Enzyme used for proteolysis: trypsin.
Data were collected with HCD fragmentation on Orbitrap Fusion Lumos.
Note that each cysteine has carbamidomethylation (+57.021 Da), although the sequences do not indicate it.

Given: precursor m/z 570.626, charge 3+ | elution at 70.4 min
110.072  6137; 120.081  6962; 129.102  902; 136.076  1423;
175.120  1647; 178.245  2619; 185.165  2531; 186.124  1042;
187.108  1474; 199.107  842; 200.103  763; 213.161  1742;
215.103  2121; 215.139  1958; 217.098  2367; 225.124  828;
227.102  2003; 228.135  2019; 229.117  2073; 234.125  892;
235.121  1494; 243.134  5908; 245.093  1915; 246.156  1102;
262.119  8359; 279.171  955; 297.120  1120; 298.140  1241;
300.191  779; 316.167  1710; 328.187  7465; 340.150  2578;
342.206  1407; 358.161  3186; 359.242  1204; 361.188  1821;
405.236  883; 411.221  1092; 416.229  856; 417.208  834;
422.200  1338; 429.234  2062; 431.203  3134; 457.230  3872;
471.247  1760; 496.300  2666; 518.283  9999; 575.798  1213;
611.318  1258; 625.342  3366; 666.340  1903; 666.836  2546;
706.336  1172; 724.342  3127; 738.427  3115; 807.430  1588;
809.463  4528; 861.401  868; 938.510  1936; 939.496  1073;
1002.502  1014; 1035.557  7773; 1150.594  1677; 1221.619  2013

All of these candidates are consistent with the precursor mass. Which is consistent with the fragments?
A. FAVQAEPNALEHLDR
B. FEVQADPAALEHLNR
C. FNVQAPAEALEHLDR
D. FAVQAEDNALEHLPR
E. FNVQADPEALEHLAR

Chosen: E (FNVQADPEALEHLAR).

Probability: 99%
Assigned peaks: 518.283 [y9++], 262.119 [b2], 1035.557 [y9], 120.081 [imm F], 110.072 [imm H], 243.134 [int(LE)], 809.463 [y7], 625.342 [y5], 724.342 [b13-NH3++], 738.427 [y6], 496.300 [y4], 666.836 [y12-NH3++], 228.135 [int(VQ)], 1221.619 [y11], 227.102 [int(PE)], 215.139 [int(LE-CO)], 938.510 [y8], 245.093 [b2-NH3], 666.340 [y12-H2O++], 361.188 [b3], 1150.594 [y10], 175.120 [y1], 611.318 [y11++], 298.140 [int(PEA)], 575.798 [y10++], 359.242 [y3], 246.156 [y2], 234.125 [a2], 405.236 [y7++], 199.107 [int(PE-CO)], 225.124 [int(LE-H2O)], 200.103 [int(QA)]